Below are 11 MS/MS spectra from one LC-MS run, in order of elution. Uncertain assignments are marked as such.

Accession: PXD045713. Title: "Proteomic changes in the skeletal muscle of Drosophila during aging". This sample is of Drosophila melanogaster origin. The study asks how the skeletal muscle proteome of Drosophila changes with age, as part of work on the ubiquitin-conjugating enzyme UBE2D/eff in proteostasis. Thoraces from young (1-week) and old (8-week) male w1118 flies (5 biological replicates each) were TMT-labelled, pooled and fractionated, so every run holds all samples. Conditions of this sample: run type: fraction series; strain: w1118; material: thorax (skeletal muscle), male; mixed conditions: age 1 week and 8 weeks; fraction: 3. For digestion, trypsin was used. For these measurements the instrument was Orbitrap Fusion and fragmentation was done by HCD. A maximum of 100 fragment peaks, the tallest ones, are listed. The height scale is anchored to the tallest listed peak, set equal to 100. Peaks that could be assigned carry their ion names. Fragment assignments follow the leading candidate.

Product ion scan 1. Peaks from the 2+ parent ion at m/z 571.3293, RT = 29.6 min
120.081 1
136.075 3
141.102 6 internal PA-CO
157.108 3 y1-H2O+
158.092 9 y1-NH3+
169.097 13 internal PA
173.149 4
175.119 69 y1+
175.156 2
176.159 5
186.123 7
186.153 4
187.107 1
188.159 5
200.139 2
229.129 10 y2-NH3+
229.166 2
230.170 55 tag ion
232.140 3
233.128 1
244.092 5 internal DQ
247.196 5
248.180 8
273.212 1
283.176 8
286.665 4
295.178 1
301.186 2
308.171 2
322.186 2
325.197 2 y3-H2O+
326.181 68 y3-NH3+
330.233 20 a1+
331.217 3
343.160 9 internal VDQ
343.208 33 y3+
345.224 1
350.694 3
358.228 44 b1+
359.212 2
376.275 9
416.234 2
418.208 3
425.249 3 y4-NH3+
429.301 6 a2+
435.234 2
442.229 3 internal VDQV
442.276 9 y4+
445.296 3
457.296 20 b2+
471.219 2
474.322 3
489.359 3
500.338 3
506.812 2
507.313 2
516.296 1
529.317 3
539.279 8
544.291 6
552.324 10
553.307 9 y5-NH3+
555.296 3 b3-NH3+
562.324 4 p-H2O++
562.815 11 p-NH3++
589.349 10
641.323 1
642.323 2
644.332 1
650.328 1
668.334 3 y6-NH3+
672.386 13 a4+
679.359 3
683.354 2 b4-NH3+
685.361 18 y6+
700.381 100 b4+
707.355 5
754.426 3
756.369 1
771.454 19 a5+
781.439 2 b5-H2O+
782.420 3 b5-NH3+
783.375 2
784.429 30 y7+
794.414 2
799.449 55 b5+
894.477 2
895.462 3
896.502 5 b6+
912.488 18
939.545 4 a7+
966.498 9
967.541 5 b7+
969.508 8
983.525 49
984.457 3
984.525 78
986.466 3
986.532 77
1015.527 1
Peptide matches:
  (+229.16)-QVDQVPAR, probability 0.80
  something unlisted, probability 0.20

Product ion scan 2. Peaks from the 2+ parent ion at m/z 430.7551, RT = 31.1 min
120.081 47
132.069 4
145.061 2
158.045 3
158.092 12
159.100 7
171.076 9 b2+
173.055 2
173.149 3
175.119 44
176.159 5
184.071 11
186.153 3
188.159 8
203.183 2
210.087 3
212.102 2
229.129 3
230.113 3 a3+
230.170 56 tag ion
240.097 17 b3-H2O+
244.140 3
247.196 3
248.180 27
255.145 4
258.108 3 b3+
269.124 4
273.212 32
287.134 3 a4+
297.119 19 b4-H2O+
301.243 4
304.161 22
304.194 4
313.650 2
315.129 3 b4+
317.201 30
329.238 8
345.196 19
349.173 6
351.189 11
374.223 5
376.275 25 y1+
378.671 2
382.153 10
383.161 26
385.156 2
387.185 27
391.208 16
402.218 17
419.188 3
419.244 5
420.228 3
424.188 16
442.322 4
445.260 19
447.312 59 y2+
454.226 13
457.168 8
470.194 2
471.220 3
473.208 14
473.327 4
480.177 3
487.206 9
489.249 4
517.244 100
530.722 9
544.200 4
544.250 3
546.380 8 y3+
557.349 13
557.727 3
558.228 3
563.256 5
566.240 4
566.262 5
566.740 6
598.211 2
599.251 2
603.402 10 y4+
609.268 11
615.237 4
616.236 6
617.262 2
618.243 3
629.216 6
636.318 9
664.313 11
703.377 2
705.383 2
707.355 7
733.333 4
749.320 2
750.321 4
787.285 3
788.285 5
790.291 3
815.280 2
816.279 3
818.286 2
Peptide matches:
  (+42.01)-AGSGVAK(+229.16), probability 0.65
  something unlisted, probability 0.35

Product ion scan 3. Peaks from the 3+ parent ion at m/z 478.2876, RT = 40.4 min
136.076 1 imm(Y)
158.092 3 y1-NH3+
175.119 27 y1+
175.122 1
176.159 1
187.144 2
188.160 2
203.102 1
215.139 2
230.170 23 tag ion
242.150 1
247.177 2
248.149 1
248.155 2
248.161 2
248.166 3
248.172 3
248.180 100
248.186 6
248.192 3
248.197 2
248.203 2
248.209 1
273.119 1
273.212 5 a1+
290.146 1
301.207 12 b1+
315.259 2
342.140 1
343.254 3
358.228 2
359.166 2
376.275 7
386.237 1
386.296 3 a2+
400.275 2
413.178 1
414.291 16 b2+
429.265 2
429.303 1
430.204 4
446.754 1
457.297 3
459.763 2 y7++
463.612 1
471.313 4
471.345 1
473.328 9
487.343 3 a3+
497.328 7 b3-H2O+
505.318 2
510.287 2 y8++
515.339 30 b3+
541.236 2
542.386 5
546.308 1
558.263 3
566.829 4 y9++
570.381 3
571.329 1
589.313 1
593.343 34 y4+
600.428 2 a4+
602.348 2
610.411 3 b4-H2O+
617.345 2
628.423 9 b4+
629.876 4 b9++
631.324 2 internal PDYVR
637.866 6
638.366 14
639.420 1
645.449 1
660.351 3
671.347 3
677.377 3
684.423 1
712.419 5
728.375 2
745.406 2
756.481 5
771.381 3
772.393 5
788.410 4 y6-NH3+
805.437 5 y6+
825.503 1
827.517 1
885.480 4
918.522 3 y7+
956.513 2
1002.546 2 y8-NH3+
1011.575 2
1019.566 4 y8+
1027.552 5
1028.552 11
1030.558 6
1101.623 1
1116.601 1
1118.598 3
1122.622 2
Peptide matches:
  (+229.16)-ALTLPDYVRR, probability 0.80
  something unlisted, probability 0.20

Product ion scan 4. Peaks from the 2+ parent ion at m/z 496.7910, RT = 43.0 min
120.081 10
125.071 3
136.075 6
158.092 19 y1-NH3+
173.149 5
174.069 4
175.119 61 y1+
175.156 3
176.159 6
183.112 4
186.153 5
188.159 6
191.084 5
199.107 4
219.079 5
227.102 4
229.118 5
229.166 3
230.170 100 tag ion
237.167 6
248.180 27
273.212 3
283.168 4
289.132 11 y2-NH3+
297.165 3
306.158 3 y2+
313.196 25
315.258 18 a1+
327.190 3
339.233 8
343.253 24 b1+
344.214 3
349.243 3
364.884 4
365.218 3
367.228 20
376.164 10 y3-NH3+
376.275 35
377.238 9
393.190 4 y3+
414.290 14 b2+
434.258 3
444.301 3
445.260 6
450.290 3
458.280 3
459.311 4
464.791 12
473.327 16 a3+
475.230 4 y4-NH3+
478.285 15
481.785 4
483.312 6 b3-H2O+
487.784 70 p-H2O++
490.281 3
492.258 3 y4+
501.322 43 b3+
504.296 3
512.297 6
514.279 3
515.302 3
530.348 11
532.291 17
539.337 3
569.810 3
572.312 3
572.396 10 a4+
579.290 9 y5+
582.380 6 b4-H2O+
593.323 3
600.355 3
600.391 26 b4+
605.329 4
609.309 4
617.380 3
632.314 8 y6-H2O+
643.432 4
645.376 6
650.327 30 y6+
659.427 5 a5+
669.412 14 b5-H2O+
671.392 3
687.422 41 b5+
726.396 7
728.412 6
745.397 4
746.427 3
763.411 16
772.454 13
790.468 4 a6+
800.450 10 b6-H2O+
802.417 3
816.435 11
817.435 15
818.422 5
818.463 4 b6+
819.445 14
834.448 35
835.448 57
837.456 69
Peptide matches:
  (+229.16)-LASVSMR, probability 0.90
Explained intensity: 48%

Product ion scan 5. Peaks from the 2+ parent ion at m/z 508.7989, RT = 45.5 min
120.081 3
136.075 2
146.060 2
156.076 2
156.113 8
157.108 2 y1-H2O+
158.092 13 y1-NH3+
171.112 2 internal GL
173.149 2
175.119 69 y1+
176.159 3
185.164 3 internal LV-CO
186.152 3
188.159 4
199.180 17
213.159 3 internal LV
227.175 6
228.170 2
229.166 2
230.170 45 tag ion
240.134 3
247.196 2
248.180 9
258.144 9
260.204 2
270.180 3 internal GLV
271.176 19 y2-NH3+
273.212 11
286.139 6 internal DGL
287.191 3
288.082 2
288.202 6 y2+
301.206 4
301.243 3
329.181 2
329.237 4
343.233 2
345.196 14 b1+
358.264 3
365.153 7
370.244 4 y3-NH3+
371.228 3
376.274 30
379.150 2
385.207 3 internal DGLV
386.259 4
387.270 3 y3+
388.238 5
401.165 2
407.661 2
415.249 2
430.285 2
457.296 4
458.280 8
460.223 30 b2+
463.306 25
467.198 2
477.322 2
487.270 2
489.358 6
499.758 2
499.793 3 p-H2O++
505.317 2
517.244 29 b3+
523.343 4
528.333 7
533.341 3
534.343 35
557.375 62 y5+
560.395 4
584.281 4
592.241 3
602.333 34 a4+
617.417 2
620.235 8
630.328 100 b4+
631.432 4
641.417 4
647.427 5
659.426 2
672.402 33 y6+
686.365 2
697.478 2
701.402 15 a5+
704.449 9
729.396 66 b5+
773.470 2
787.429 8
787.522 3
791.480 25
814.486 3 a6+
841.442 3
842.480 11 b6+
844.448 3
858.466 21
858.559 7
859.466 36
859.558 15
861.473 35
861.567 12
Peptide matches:
  (+229.16)-DDGLVLR, probability 0.85
  something unlisted, probability 0.15
Explained intensity: 54%

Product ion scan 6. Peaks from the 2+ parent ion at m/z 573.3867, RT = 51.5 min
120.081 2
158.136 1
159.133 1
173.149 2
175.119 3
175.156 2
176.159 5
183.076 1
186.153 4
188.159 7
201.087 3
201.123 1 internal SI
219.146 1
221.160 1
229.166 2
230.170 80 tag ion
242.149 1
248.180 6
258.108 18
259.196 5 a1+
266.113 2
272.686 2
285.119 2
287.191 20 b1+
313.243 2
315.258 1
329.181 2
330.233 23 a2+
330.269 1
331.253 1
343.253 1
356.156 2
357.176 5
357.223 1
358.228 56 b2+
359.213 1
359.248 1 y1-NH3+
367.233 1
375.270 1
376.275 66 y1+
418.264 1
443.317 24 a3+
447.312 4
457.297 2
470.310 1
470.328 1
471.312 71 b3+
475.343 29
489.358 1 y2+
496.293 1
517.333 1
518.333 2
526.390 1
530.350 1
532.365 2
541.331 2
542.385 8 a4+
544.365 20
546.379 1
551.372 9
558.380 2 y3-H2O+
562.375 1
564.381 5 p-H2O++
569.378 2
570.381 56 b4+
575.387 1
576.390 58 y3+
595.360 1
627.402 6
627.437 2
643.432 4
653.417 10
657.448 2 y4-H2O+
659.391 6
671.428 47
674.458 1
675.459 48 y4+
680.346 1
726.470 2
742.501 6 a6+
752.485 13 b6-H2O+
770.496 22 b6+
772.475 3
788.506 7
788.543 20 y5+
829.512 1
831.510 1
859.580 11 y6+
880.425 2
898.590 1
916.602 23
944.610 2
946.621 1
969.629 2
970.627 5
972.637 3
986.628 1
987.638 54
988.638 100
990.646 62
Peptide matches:
  (+229.16)-GAIVSIK(+229.16), probability 0.95
Explained intensity: 53%

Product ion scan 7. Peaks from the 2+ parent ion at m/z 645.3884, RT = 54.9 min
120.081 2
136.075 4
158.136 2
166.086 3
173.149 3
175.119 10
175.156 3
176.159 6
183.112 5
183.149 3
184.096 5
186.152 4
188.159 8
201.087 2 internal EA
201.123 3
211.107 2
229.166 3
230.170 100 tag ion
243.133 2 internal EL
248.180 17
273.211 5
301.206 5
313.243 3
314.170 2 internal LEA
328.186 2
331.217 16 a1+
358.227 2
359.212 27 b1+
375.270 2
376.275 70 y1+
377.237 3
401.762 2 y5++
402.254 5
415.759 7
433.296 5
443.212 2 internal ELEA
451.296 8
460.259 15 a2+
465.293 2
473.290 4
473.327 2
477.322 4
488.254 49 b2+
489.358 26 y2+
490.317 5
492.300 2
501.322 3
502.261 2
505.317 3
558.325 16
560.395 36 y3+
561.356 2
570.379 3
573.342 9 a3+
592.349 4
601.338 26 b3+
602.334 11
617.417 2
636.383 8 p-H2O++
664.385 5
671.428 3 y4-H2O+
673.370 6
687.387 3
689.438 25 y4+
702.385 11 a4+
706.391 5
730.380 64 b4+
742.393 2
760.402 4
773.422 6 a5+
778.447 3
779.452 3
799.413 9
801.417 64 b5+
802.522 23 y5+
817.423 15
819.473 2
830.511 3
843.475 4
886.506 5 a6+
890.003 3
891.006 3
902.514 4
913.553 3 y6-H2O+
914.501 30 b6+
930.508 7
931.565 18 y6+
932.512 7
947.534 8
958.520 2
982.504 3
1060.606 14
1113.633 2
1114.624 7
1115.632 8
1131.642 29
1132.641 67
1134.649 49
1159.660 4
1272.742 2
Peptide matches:
  (+229.16)-EELEAIK(+229.16), probability 0.45
  (+229.16)-EELEALK(+229.16), probability 0.45
Mass alone cannot separate the I and L versions.

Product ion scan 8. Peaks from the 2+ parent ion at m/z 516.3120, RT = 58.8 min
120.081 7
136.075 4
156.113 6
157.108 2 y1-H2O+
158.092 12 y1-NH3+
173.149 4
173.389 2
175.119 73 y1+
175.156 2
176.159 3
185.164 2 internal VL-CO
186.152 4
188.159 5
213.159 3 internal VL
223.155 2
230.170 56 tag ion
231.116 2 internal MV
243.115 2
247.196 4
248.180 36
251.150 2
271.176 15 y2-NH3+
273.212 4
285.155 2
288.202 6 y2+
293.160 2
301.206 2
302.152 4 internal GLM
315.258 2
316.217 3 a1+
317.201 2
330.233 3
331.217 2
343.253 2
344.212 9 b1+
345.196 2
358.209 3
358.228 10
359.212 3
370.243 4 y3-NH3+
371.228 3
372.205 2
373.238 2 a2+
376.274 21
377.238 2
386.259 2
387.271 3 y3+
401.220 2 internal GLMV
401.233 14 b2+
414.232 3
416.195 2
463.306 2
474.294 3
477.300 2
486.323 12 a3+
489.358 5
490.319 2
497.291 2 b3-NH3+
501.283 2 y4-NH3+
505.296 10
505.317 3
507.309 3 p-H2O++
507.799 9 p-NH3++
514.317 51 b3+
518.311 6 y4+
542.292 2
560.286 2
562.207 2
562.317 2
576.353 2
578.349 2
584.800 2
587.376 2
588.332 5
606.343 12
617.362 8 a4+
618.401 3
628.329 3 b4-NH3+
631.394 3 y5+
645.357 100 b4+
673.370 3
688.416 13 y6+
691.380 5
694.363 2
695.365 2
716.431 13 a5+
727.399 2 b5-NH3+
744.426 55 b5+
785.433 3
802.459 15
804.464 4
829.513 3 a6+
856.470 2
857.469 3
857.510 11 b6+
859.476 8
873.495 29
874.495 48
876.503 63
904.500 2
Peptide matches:
  (+229.16)-NGLMVLR, probability 0.95
Explained intensity: 56%

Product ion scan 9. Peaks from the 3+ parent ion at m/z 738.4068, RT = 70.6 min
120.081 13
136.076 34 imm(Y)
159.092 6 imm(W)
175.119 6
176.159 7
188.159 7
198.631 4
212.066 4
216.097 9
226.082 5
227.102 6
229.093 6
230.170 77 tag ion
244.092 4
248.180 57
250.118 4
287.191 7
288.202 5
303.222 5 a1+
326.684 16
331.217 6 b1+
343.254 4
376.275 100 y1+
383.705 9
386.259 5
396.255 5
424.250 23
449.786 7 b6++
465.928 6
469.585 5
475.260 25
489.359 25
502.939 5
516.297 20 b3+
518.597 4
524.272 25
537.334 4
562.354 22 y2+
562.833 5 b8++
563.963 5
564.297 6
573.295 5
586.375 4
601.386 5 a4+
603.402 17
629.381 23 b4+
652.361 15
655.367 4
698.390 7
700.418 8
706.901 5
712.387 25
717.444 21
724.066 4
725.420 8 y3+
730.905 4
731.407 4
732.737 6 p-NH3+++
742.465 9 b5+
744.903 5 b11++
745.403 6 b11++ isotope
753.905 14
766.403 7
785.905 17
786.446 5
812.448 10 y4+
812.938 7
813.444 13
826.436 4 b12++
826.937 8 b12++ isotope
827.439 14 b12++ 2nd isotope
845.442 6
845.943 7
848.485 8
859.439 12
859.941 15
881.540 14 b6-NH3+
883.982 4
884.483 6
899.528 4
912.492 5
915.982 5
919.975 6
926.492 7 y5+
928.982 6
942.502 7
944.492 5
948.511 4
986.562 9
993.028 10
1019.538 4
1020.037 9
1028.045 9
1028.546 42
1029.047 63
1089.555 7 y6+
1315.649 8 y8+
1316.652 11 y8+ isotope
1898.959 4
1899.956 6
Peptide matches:
  (+229.16)-TGQLIRPEYNSYWK(+229.16), probability 0.99
Explained intensity: 36%

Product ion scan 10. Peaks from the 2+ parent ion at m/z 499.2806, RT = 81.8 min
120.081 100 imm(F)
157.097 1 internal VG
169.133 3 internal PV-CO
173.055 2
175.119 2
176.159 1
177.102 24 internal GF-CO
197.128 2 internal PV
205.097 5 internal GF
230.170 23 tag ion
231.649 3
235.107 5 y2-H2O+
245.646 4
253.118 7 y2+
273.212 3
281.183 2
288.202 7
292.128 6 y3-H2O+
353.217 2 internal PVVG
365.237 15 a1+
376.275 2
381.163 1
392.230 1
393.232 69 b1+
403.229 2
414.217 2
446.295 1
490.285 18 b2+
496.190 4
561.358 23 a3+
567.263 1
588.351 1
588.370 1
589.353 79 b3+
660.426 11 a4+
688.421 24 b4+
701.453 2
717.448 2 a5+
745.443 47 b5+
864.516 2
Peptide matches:
  (+229.16)-YPVVGFS, probability 0.55
  something unlisted, probability 0.45

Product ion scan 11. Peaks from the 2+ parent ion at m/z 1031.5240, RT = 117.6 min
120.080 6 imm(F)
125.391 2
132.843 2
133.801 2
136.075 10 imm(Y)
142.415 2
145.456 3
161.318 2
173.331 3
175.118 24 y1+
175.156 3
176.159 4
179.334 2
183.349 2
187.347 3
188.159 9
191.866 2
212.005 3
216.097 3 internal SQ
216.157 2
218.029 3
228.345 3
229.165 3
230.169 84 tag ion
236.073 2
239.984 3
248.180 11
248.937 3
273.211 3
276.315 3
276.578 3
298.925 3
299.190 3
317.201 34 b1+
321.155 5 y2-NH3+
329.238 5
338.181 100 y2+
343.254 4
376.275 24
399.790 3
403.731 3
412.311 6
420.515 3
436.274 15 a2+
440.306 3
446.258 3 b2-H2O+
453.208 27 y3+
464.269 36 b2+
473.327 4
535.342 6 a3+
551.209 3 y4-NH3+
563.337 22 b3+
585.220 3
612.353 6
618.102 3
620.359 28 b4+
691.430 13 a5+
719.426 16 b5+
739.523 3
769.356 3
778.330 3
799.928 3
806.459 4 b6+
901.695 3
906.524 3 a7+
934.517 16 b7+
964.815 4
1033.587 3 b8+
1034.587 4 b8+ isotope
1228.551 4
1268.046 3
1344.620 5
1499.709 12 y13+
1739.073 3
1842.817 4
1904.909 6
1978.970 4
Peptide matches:
  (+229.16)-SFVGVSQVFNSLDDYR, probability 0.99
Explained intensity: 70%